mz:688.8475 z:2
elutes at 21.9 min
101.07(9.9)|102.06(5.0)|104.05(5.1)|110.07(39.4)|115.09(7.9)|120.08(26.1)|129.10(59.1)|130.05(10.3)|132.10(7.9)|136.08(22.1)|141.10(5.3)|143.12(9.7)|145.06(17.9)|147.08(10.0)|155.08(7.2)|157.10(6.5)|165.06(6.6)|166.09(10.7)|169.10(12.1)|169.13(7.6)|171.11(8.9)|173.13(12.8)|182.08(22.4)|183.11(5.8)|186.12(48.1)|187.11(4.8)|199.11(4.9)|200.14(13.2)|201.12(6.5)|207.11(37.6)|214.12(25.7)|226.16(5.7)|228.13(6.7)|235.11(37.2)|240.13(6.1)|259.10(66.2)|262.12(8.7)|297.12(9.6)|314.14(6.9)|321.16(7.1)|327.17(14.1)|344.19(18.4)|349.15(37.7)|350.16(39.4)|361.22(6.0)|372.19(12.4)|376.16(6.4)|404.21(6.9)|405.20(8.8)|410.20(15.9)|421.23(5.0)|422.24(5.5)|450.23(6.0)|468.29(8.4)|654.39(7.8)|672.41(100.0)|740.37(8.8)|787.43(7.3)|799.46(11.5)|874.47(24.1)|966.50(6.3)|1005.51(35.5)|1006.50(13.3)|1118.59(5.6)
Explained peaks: 361.22: y3 +RVS, 672.41: y6 +PTL, 787.43: y7 +D, 874.47: y8 +S, 1005.51: y9 +M, 1118.59: y10 +I, 145.06: b2 +SG, 259.10: b3 +N, 372.19: b4 +I, 187.11: y2-H2O, 344.19: y3-NH3, 654.39: y6-H2O, 314.14: int DPT, 468.29: int PTLR, 104.05: Imm-M
Match: SGNIMSDPTLRVS [0.99]
Theoretical neutral mass: 1375.6766 Da
Precursor error: +2.8 ppm
Bonds covered: 7 of 12
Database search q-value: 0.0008
Protein match: Putative Nitrite oxidoreductase, membrane subunit (NITMOv2_3624, A0A0K2GGE5)
Organism: Nitrospira moscoviensis

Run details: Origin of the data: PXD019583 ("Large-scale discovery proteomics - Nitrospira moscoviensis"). The analysed material came from Nitrospira moscoviensis. Conditions of this sample: strain: M-1; genome: NZ_CP011801.1; material: cells; medium: NOB mineral salts medium with nitrite; setting: membrane bioreactor, steady state; extract: membrane protein fraction (DDM solubilised). The protein sample was treated with chymotrypsin for digestion. Instrument for these spectra: Q Exactive.